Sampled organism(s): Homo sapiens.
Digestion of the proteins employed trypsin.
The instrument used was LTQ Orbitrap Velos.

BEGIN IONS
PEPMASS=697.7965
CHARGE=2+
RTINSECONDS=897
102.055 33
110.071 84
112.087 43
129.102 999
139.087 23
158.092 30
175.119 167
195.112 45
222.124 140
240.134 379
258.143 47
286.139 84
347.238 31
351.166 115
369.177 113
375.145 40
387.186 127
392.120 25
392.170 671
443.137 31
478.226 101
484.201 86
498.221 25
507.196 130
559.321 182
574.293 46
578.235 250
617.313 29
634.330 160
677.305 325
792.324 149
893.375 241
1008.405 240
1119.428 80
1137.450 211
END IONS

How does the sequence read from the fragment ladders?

The precursor, m/z 697.7965 with charge state 2+, has neutral mass 1393.578 Da.

y-ion series, C-terminus onward, starting at 19.018 (water plus a proton):
y1 175.119: +156.101 = R
y3 392.170: +217.051 = maybe C(+57.02) + G; order not shown
y4 507.196: +115.026 = D
y5 578.235: +71.039 = A
y6 677.305: +99.070 = V
y7 792.324: +115.019 = D
y8 893.375: +101.051 = T
y9 1008.405: +115.030 = D
y10 1137.450: +129.045 = E
Gap from the last y ion to MH+: 257.14 = maybe A + W, or E + K, or R + T; order not shown

b ladder (N-terminus first), start = proton (1.007):
b2 258.143: +257.136 = maybe A + W, or E + K, or R + T; order not shown
b3 387.186: +129.043 = E

Together the steps give [257.136 Da]EDTDVAD[217.051 Da]R, with each open stretch written as its mass.

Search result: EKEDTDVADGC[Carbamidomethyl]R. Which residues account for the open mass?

257.136 Da is EK, whose residues add up to 257.138.
217.051 Da is GC[Carbamidomethyl], whose residues add up to 217.052.
Total: 1393.578 Da calculated, 1393.578 Da from the precursor.

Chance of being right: 0.99
Matched peaks: 392.170 y3; 240.134 b2-H2O; 677.305 y6; 578.235 y5; 893.375 y8; 1008.405 y9; 1137.450 y10; 175.119 y1; 792.324 y7; 507.196 y4; 387.186 b3; 369.177 b3-H2O; 484.201 b4-H2O; 286.139 int. DVA; 1119.428 y10-H2O; 258.143 b2; 112.087 imm R-NH3; 375.145 y3-NH3; 102.055 a1; 158.092 y1-NH3